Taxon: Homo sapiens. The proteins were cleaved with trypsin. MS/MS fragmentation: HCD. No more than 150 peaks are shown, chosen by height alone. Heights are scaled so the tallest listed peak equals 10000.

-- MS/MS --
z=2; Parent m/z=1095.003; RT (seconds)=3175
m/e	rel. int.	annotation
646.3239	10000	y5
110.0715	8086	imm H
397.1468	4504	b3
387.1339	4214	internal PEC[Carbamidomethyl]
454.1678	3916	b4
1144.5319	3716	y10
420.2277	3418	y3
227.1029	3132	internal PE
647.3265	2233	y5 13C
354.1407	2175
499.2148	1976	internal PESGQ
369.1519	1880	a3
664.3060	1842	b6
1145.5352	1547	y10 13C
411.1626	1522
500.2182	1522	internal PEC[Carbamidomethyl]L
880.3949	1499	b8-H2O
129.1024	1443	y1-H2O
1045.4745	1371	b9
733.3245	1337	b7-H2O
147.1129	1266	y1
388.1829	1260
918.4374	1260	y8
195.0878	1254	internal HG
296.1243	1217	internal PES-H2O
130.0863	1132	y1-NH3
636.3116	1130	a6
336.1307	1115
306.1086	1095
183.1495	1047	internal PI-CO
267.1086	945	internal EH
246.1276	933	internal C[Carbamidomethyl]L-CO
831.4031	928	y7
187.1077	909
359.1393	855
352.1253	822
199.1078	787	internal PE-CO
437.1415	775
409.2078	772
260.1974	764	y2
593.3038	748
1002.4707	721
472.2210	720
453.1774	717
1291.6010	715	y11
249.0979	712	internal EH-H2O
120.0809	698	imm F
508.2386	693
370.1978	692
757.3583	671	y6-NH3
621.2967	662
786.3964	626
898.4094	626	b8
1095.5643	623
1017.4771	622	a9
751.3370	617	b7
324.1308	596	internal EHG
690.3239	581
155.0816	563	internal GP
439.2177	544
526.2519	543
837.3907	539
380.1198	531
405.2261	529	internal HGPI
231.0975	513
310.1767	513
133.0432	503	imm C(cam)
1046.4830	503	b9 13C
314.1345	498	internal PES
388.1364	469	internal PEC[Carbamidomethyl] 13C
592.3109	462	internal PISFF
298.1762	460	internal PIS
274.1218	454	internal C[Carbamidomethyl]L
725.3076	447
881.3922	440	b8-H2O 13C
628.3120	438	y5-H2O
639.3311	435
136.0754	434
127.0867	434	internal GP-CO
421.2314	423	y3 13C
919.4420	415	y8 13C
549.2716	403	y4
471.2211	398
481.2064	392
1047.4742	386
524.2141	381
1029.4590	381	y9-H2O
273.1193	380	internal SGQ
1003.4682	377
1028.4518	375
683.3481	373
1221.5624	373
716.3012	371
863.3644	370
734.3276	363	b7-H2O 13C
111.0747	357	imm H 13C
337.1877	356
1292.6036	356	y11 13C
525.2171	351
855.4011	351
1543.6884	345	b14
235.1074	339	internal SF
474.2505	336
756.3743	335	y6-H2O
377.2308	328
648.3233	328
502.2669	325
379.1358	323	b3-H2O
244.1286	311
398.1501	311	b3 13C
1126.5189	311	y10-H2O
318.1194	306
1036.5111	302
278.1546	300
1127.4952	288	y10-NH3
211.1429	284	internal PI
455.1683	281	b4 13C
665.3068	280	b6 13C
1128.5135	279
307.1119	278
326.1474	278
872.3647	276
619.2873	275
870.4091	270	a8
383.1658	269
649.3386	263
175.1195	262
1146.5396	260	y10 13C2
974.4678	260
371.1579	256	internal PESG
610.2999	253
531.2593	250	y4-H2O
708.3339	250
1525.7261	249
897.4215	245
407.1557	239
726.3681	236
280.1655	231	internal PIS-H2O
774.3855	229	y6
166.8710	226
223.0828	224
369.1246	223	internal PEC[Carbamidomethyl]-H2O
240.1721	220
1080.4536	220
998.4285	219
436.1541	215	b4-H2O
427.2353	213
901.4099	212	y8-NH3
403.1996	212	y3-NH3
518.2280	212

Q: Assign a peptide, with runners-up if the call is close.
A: {"[Carbamyl]-SEHGPISFFPESGQPEC[Carbamidomethyl]LK": 0.99}